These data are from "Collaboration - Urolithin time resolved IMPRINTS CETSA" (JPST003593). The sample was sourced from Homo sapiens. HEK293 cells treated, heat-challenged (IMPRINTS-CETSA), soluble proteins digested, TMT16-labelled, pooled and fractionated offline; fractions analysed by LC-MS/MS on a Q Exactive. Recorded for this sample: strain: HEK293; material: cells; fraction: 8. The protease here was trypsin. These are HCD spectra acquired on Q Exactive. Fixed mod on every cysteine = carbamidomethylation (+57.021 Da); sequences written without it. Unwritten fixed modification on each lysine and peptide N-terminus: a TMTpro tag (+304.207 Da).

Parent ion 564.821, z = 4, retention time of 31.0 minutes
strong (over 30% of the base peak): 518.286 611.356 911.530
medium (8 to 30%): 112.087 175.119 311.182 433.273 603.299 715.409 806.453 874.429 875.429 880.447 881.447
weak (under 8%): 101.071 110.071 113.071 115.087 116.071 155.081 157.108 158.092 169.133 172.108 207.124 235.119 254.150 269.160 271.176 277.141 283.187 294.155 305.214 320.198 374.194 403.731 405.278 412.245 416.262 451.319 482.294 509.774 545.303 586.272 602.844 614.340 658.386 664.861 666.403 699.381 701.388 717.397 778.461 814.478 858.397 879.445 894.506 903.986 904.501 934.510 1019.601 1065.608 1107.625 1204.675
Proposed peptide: QPHRPDPGRPVGLEQLR
Confidence: high, 99%
PTMs: only the fixed ones; Chemical formula: C92[13C]7H163N31[15N]2O27; Theoretical neutral mass: 2255.2572 Da; Protein: Acireductone dioxygenase (ADI1, Q9BV57); Measured neutral mass: 2255.255 Da; Stretches of unproven order: P2-R4, P5-D6, P7-R9, Q15-L16
Fragment matches: 611.356 [y11(2+)] | 911.530 [y8] | 518.286 [b6(2+)] | 175.119 [y1] | 715.409 [y6] | 433.273 [b1] | 311.182 [int. PGR] | 112.087 [R-NH3 immonium] | 603.299 [int. PHRPD] | 806.453 [b4-NH3] | 110.071 [H immonium] | 158.092 [y1-NH3] | 235.119 [int. PH] | 416.262 [y3] | 412.245 [b4(2+)] | 602.844 [y11-NH3(2+)] | 664.861 [b9-NH3(2+)] | 814.478 [y7] | 545.303 [y4] | 717.397 [y13(2+)] | 207.124 [int. PH-CO] | 305.214 [intact tag] | 271.176 [y2-NH3] | 614.340 [b14(3+)] | 405.278 [a1] | 403.731 [b4-NH3(2+)] | 157.108 [y1-H2O] | 101.071 [Q immonium] | 155.081 [int. PG] | 903.986 [y16-NH3(2+)] | 658.386 [y5] | 1204.675 [y11-NH3] | 1107.625 [y10-NH3] | 509.774 [b6-NH3(2+)] | 254.150 [int. PVG] | 894.506 [y8-NH3]